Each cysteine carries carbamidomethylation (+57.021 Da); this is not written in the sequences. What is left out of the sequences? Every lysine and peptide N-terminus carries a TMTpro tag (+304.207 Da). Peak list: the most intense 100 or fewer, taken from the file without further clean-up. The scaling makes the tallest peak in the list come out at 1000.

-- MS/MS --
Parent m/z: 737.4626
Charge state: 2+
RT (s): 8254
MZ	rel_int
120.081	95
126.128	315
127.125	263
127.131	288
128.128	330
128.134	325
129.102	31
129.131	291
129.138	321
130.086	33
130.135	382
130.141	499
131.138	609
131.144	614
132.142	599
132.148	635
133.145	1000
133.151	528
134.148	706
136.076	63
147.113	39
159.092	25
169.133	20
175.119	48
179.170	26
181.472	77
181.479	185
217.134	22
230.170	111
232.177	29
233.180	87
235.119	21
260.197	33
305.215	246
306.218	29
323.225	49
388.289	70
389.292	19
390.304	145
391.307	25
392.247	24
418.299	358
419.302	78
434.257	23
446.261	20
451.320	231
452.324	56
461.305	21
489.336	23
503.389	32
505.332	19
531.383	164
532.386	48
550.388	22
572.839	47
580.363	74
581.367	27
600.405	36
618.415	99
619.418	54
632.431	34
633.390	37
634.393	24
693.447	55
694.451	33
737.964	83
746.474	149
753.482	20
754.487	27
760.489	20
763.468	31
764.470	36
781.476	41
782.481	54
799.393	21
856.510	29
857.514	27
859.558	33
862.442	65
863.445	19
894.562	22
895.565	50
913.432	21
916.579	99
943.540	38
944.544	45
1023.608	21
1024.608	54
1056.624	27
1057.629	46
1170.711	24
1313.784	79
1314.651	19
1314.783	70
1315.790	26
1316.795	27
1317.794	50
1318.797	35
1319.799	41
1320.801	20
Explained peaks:
126.128	reporter
127.125	reporter
127.131	reporter
128.128	reporter
128.134	reporter
129.131	reporter
129.138	reporter
130.135	reporter
130.141	reporter
131.138	reporter
131.144	reporter
132.142	reporter
132.148	reporter
133.145	reporter
133.151	reporter
134.148	reporter
136.076	Imm-Y
305.215	tag ion
306.218	tag ion iso1
390.304	a1
391.307	a1 iso1
418.299	b1
419.302	b1 iso1
451.320	y1
452.324	y1 iso1
503.389	a2
531.383	b2
532.386	b2 iso1
580.363	y2
581.367	y2 iso1
600.405	b3-H2O
618.415	b3
619.418	b3 iso1
693.447	y3
694.451	y3 iso1
753.482	a4
763.468	b4-H2O
781.476	b4
856.510	y4
857.514	y4 iso1
894.562	b5
943.540	y5
944.544	y5 iso1
1023.608	b6
1056.624	y6
Proposed peptides: {"LLSYLEK": "high"}
Modified residues: only the fixed ones
Theoretical neutral mass: 1472.9100 Da
Matched intensity: 80%
Cleavages seen: 6 of 6
Observed mass: 1472.911 Da
Stretches of unproven order: none

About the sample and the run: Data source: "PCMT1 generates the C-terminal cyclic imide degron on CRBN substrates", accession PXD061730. The study covers Homo sapiens and Mus musculus. Conditions of this sample: run type: fraction series; material: hippocampus; tmt channels: wild type and Crbn knockout mice (4 each); fraction: 7. The digest was prepared with trypsin. The mass spectrometer used was Orbitrap Eclipse, with HCD as the fragmentation method.